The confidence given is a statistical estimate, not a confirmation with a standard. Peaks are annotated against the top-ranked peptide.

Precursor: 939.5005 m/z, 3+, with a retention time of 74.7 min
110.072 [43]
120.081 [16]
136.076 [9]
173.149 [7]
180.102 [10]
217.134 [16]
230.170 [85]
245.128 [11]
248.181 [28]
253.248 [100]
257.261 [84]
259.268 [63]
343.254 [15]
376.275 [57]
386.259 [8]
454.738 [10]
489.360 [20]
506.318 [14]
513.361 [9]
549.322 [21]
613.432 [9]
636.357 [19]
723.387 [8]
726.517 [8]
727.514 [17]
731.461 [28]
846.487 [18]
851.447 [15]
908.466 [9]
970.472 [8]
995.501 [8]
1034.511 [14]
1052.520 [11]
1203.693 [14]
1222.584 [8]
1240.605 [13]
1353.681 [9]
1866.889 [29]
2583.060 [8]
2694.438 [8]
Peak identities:
230.170 cleaved tag
376.275 y1+
731.461 y4+
549.322 b3+
489.360 y2+
636.357 b4+
846.487 y5+
120.081 immonium F
851.447 b6+
1203.693 y8+
1034.511 b9-H2O+
1240.605 b11+
1052.520 b9+
1353.681 b12+
908.466 b7+
136.076 immonium Y
723.387 b5+
1222.584 b11-H2O+
386.259 b2+
995.501 b8+
Proposed peptide: (tmt)-VGYSSQGSGSTLIM(ox)PFLDNQLK(tmt)
Assignment confidence: almost certain
PTMs: a TMT 6/10/11-plex tag on the N-terminus, oxidation on M14 and a TMT 6/10/11-plex tag on K22 | Formula: C119[13C]8H204N28[15N]2O39S | Monoisotopic mass: 2815.4832 Da | Error: -1.2 ppm | Matched intensity: 44% | Bonds covered: 15 of 21 | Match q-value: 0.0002 | Protein match: Proteasome subunit beta (KIW84_057504, A0A9D4X3D1) | Protein positions: 139-160 | Taxon: Pisum sativum | Neutral mass: 2815.480 Da

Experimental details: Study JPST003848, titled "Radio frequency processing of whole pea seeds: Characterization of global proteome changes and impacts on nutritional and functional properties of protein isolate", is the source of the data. Taxon: Lathyrus oleraceus subsp. oleraceus. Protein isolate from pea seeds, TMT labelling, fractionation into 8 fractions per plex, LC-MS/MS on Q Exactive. The sample: material: seed protein isolate. Proteins were cut into peptides with trypsin. Acquired on Q Exactive.